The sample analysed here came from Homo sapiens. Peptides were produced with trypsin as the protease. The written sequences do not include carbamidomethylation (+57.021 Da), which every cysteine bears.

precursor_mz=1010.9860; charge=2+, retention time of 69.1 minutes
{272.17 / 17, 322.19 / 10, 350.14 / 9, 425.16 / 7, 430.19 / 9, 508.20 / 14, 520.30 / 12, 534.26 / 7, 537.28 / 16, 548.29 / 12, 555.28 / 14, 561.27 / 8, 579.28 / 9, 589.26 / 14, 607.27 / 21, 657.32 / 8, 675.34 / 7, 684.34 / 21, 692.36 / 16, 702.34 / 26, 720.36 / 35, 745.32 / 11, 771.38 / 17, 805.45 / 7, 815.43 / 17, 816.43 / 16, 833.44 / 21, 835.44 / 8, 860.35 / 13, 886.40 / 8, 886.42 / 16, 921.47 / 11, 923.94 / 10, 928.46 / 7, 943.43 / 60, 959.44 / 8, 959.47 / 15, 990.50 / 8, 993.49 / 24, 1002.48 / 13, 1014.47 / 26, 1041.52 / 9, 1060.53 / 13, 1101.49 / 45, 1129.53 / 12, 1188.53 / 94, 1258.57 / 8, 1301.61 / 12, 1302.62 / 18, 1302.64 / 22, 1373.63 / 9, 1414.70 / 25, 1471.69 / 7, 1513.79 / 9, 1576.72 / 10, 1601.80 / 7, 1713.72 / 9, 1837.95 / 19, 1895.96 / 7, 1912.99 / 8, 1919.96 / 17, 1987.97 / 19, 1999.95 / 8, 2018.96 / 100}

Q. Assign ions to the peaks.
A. 322.19 y2 +FR | 537.28 y4 +SQ | 684.34 y5 +F | 771.38 y6 +S | 886.40 y7 +D | 943.43 y8 +G | 1014.47 y9 +A | 1101.49 y10 +S | 1188.53 y11 +S | 1301.61 y12 +L | 1414.70 y13 +L | 508.20 b5 | 607.27 b6 +V | 720.36 b7 +L | 833.44 b8 +L | 589.26 b6-H2O | 702.34 b7-H2O | 815.43 b8-H2O | 1060.53 b11-H2O | 579.28 a6 | 692.36 a7 | 805.45 a8 | 1002.48 parent-NH3++ | 350.14 int DFS | 1302.62 y12 isotope

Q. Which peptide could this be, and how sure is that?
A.
* GTDFSVLLSSAGDSFSQFR | 0.99

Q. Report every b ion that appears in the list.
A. b5, b6, b7 and b8.

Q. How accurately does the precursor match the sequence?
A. m/z (calc) = 1010.9842; error = +1.8 ppm.

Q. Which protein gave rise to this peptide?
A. Cell death regulator Aven (AVEN, Q9NQS1), residues 138 to 156.